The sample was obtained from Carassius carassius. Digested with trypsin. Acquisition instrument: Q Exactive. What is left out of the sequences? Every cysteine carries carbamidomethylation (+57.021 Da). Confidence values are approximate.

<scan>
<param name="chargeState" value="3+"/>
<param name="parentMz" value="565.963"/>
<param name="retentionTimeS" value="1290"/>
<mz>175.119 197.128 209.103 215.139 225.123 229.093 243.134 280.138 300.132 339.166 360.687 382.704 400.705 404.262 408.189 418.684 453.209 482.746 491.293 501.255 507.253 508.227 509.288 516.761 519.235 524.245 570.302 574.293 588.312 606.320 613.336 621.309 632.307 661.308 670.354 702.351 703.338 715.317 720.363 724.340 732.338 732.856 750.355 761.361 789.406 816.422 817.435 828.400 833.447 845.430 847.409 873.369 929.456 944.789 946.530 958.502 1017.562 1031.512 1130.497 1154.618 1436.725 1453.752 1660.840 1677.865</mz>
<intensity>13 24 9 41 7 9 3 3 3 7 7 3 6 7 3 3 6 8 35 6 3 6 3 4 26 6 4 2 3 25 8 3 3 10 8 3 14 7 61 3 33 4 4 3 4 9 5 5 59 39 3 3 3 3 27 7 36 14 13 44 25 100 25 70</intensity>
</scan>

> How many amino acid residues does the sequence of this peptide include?
The peptide is 15 residues long.

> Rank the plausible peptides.
EINNAHAILNDSTKR
Match probability: 0.99

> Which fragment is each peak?
175.119: y1 | 404.262: y3 | 491.293: y4 | 606.320: y5 | 720.363: y6 | 360.687: y6²⁺ | 833.447: y7 | 946.530: y8 | 1017.562: y9 | 509.288: y9²⁺ | 1154.618: y10 | 613.336: y11²⁺ | 670.354: y12²⁺ | 1453.752: y13 | 243.134: b2 | 750.355: b7 | 588.312: y5-H2O | 702.351: y6-H2O | 703.338: y6-NH3 | 816.422: y7-NH3 | 1436.725: y13-NH3 | 225.123: b2-H2O | 339.166: b3-H2O | 453.209: b4-H2O | 524.245: b5-H2O | 661.308: b6-H2O | 732.338: b7-H2O | 845.430: b8-H2O | 958.502: b9-H2O | 215.139: a2 | 209.103: internal AH | 229.093: internal NN | 280.138: internal AHA | 300.132: internal NNA